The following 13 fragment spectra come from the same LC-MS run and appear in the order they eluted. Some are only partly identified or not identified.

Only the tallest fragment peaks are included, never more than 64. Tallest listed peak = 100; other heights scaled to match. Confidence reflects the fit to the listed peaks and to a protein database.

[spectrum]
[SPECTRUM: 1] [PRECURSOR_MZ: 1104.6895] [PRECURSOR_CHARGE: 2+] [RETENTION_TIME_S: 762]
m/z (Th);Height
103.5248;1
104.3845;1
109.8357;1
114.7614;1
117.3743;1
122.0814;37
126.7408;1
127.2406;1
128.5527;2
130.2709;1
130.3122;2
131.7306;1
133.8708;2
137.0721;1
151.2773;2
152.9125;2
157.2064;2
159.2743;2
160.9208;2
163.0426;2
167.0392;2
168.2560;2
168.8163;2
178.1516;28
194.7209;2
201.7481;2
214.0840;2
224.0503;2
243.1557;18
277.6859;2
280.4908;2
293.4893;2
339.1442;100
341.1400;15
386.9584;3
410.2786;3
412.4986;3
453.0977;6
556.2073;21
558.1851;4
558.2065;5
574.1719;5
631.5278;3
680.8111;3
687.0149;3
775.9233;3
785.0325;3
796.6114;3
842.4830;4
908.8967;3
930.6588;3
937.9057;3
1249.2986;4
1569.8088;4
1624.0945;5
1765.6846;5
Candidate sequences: none found

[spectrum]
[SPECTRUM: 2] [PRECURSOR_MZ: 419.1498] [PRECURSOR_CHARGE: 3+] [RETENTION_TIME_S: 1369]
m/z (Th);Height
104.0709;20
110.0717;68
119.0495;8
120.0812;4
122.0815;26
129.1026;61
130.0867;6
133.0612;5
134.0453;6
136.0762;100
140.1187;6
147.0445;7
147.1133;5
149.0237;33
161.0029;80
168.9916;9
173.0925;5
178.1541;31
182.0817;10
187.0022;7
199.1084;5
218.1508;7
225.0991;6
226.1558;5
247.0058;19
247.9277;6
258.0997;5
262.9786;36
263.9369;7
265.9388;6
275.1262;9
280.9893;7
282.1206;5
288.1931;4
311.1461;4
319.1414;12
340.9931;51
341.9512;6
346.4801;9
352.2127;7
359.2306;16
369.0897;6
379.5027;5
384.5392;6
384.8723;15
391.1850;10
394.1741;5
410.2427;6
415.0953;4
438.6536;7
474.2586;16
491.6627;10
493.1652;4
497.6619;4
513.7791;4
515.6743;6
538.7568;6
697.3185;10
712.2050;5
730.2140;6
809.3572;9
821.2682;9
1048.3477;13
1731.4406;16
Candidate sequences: no confident match

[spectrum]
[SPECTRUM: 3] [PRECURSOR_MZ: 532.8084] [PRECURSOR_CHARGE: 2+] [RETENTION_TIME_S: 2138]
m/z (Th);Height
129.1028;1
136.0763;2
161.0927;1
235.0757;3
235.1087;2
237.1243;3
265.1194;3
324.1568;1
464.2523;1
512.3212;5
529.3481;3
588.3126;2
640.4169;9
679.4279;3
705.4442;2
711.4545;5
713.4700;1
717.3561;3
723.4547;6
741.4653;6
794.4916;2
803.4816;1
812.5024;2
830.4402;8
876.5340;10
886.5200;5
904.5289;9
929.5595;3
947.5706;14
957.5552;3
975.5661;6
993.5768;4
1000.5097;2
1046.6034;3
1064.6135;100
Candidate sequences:
1) REILKTYAA (confidence 0.99)
Interpreted peaks:
y2: 161.0927
y3: 324.1568
b4: 512.3212
b5: 640.4169
b6: 741.4653
b7: 904.5289
b8: 975.5661
b6-H2O: 723.4547
b7-H2O: 886.5200
b8-H2O: 957.5552
a6: 713.4700
a7: 876.5340
a8: 947.5706
p: 1064.6135
int KTYA: 464.2523
imm Y: 136.0763

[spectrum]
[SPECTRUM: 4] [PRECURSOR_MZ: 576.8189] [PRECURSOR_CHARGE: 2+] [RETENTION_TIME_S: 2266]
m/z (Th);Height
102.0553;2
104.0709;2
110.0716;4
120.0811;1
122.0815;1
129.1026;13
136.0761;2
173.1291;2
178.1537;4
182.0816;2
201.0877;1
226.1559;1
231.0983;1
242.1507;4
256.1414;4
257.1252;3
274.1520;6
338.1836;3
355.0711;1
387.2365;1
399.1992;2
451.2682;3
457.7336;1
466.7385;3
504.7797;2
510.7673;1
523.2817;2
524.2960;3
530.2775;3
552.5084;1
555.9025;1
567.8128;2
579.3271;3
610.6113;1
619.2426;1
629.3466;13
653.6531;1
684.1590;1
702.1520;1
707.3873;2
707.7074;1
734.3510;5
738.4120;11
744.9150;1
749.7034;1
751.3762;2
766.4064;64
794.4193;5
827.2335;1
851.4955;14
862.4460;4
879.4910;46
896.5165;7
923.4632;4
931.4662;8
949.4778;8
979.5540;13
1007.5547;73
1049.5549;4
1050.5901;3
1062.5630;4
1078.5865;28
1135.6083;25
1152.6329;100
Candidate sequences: no reliable match

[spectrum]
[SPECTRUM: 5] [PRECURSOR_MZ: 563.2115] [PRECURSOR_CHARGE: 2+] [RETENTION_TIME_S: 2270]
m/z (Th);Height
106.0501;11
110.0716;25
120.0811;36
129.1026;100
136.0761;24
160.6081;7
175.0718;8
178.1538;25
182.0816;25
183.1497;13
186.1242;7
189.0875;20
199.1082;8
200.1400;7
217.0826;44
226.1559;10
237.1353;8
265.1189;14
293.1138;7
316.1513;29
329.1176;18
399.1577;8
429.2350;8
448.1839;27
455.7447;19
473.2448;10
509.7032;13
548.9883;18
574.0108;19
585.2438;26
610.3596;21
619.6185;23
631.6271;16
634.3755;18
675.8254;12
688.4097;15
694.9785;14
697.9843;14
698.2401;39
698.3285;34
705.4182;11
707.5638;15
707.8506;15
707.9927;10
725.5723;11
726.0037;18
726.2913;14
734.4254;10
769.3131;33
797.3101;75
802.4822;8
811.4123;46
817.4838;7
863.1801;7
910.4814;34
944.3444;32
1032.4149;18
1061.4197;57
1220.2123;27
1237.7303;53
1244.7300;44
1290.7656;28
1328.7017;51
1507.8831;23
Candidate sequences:
1) DSDDHQVM[Oxidation]Y (confidence 0.90)
Interpreted peaks:
y1: 182.0816
y2: 329.1176
b6: 698.2401
b7: 797.3101
b7++: 399.1577
b8: 944.3444
y2-CH4SO: 265.1189
a2: 175.0718
a7: 769.3131
imm H: 110.0716
imm Y: 136.0761

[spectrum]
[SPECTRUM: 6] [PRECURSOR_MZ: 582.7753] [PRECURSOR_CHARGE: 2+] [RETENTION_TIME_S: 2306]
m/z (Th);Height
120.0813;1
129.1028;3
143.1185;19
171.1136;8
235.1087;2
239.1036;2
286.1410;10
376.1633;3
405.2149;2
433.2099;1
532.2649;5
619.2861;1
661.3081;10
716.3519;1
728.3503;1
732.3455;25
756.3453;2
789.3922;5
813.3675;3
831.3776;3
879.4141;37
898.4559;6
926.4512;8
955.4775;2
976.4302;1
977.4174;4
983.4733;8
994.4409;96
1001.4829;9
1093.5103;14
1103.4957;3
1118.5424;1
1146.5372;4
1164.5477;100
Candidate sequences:
1) AVDFAERHGY (confidence 0.99)
Interpreted peaks:
y2: 239.1036
y3: 376.1633
y4: 532.2649
y5: 661.3081
y6: 732.3455
y7: 879.4141
y8: 994.4409
y9: 1093.5103
b2: 171.1136
b3: 286.1410
b4: 433.2099
b7: 789.3922
b8: 926.4512
b9: 983.4733
y8-H2O: 976.4302
y8-NH3: 977.4174
a2: 143.1185
a4: 405.2149
a8: 898.4559
a9: 955.4775
p: 1164.5477
imm F: 120.0813

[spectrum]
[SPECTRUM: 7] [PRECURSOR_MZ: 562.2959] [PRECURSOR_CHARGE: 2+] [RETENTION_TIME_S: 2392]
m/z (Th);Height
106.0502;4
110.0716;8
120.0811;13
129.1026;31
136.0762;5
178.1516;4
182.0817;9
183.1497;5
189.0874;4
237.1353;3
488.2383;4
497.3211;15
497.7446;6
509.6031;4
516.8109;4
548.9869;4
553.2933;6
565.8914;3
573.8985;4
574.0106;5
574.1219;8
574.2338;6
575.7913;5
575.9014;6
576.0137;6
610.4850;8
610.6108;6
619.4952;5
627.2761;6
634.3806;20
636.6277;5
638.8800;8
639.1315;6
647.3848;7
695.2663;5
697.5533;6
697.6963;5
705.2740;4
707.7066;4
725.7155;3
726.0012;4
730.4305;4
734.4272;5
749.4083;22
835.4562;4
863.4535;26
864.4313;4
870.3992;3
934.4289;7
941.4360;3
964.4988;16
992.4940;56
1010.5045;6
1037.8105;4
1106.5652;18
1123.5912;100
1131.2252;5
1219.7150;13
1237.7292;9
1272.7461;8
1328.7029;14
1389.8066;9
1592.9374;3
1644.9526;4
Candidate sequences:
1) RNLLHDNEL (confidence 0.95)
Interpreted peaks:
y5: 627.2761
b4: 497.3211
b5: 634.3806
b6: 749.4083
b7: 863.4535
b8: 992.4940
b8-NH3++: 488.2383
a7: 835.4562
a8: 964.4988
p-H2O++: 553.2933
p: 1123.5912
imm H: 110.0716

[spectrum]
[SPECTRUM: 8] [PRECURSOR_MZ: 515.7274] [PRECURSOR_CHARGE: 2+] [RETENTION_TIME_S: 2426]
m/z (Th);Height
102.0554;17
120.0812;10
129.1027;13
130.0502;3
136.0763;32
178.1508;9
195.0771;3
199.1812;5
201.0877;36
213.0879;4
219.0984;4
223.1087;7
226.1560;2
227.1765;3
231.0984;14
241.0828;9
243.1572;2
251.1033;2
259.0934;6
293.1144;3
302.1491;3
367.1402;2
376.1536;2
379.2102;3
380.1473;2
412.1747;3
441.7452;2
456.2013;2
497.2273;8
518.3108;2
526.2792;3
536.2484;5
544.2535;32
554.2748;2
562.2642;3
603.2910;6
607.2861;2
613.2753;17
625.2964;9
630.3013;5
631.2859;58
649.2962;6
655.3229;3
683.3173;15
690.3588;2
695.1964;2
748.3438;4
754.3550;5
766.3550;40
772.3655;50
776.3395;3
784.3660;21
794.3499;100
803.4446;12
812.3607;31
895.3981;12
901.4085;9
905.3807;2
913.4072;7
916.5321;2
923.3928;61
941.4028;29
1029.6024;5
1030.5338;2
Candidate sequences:
1) EEFRSYEA (confidence 0.99)
Interpreted peaks:
y2: 219.0984
y5: 625.2964
y6: 772.3655
y7: 901.4085
b2: 259.0934
b4: 562.2642
b5: 649.2962
b6: 812.3607
b7: 941.4028
y2-H2O: 201.0877
y5-H2O: 607.2861
y6-H2O: 754.3550
b2-H2O: 241.0828
b4-H2O: 544.2535
b5-H2O: 631.2859
b6-H2O: 794.3499
b7-H2O: 923.3928
a1: 102.0554
a2: 231.0984
a6: 784.3660
a7: 913.4072
int SY-CO: 223.1087
int SY: 251.1033
int YE: 293.1144
int SYE: 380.1473
int RSYE: 536.2484
int FRSY: 554.2748
imm F: 120.0812
imm Y: 136.0763

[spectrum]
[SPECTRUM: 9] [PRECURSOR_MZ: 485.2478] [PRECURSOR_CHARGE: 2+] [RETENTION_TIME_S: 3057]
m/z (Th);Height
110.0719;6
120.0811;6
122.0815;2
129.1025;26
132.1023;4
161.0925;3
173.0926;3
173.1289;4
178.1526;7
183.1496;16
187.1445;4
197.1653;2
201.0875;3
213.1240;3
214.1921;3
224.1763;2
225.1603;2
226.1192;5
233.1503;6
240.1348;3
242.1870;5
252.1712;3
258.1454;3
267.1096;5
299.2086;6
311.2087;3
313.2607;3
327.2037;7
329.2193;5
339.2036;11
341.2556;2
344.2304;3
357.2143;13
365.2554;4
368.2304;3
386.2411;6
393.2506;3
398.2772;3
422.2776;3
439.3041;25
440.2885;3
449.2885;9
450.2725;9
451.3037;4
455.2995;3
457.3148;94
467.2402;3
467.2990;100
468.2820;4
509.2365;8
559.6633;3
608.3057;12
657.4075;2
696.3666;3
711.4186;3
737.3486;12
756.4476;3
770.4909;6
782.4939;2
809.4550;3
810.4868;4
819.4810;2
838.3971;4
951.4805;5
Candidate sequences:
1) HEIEVETI (confidence 0.80)
2) anything else (confidence 0.20)
Interpreted peaks:
y1: 132.1023
y2: 233.1503
b2: 267.1096
b4: 509.2365
b5: 608.3057
b6: 737.3486
b7: 838.3971
imm H: 110.0719

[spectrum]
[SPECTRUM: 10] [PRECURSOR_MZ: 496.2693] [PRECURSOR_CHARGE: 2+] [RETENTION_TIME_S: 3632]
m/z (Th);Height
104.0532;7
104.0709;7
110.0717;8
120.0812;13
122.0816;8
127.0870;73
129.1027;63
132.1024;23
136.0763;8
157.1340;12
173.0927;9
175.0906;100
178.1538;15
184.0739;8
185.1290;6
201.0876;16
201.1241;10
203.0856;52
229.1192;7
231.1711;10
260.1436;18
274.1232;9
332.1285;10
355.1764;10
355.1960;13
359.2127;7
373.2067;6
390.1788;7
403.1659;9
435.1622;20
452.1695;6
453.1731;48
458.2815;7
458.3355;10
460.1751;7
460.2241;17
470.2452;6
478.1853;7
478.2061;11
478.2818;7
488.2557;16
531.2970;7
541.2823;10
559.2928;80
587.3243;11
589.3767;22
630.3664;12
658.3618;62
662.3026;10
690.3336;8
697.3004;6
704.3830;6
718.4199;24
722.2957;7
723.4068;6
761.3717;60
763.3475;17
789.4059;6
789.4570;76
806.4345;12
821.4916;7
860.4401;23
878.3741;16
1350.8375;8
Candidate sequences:
1) AMAEMKVVL (confidence 0.99)
Interpreted peaks:
y1: 132.1024
y2: 231.1711
y4: 458.3355
y5: 589.3767
y6: 718.4199
y7: 789.4570
b2: 203.0856
b3: 274.1232
b4: 403.1659
b6: 662.3026
b7: 761.3717
b8: 860.4401
a2: 175.0906
int MAE: 332.1285
int MKV: 359.2127
int MKVV: 458.2815
int AEMK: 460.2241
int EMKV: 488.2557
imm M: 104.0532

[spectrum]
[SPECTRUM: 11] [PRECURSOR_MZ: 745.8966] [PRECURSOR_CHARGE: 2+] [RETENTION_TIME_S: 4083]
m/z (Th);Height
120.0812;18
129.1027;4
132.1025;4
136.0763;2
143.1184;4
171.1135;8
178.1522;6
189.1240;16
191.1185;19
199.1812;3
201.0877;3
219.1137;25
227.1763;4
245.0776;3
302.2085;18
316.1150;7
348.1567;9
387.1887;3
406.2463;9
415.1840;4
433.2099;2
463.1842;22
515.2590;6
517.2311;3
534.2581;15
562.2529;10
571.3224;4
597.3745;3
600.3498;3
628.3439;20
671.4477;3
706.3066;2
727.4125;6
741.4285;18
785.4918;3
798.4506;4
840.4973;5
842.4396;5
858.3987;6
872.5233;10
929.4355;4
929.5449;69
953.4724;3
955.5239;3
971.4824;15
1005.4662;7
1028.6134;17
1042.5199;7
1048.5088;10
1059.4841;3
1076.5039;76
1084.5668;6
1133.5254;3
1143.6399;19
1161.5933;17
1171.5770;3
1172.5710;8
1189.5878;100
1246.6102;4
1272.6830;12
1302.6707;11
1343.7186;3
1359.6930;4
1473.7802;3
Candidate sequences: no reliable match

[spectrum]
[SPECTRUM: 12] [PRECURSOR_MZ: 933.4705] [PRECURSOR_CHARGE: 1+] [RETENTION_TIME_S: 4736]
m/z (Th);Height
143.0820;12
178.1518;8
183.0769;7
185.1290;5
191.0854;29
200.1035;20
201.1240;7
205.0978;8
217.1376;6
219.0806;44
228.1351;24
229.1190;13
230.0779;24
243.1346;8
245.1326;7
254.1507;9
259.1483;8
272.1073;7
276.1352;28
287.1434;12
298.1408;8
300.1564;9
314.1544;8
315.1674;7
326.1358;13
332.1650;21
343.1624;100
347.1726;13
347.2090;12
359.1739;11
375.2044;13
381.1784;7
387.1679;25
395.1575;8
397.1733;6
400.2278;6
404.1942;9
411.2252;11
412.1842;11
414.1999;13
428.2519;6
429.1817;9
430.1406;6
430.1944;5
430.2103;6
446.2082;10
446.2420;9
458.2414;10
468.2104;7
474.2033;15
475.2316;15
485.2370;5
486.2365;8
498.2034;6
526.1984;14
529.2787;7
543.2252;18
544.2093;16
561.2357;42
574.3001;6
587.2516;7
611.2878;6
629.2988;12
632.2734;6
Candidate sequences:
1) SMLNDIAAV (confidence 0.85)
2) anything else (confidence 0.15)
Interpreted peaks:
b2: 219.0806
b3: 332.1650
b4: 446.2082
b5: 561.2357
b4-NH3: 429.1817
b5-H2O: 543.2252
b5-NH3: 544.2093
a2: 191.0854
int DIA: 300.1564
int LND: 343.1624
int MLN: 359.1739
int NDIA: 414.1999
int MLND: 474.2033

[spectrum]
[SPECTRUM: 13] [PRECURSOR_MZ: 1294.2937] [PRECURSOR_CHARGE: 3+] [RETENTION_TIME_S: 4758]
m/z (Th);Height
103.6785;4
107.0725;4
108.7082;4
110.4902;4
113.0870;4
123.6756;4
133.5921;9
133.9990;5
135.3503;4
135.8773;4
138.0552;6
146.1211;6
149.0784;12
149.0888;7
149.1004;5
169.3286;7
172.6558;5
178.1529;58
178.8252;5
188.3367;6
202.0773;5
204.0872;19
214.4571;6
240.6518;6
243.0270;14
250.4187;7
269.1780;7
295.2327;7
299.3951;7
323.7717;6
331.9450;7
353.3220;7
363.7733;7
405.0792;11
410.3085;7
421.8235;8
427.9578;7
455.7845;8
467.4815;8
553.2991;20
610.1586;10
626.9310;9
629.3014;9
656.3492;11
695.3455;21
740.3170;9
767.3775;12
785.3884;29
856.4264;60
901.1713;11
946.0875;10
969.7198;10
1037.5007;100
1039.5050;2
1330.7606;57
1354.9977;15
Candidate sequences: no reliable match

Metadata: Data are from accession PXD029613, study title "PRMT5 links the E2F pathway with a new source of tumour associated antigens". Derived from Homo sapiens. No protease digestion was performed before the peptides were measured. The mass spectrometer was Orbitrap Fusion Lumos.